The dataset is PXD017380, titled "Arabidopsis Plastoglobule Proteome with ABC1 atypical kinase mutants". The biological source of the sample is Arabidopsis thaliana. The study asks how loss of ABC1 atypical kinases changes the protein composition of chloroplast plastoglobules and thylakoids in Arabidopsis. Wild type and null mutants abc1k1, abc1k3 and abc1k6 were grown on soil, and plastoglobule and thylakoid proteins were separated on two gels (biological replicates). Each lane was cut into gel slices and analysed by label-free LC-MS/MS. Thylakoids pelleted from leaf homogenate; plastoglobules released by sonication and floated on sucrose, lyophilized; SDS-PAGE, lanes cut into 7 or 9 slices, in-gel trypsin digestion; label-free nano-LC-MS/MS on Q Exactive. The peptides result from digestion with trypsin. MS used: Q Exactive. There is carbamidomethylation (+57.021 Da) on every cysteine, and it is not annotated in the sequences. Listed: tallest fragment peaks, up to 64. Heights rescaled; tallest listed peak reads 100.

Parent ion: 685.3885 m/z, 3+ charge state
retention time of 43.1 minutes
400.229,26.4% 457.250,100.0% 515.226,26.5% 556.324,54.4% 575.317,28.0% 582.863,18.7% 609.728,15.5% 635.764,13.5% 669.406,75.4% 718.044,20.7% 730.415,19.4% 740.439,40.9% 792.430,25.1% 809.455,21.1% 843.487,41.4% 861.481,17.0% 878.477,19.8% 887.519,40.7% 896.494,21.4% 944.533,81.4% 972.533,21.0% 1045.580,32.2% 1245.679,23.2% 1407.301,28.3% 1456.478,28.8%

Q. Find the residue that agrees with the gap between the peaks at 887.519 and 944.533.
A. Spacing 57.014 -> glycine (G), residue mass 57.021.

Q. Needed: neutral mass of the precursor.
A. 2053.144 Da, obtained as 3 × (m/z − 1.00728).

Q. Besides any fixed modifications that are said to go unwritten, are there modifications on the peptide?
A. No, none.

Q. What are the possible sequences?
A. QPIVNSAVSLTGFALVGGPAR, probability 99%

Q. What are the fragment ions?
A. 400.229 = y4, 457.250 = y5 +G, 556.324 = y6 +V, 669.406 = y7 +L, 740.439 = y8 +A, 887.519 = y9 +F, 944.533 = y10 +G, 1045.580 = y11 +T, 1245.679 = y13 +SL, 809.455 = b8, 896.494 = b9 +S, 792.430 = b8-NH3, 878.477 = b9-H2O

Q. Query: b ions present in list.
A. b8 and b9.

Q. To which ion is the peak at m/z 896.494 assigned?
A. The peak at m/z 896.494 comes from b9, that is, the first 9 residues (QPIVNSAVS), charge 1+.

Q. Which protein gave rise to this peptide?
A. Magnesium-chelatase subunit ChlH, chloroplastic (CHLH, Q9FNB0), residues 380 to 400; it is shared, with other genes numbering 1.

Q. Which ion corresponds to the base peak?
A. You are looking at y5 at m/z 457.250, which corresponds to the last 5 residues (GGPAR), charge 1+.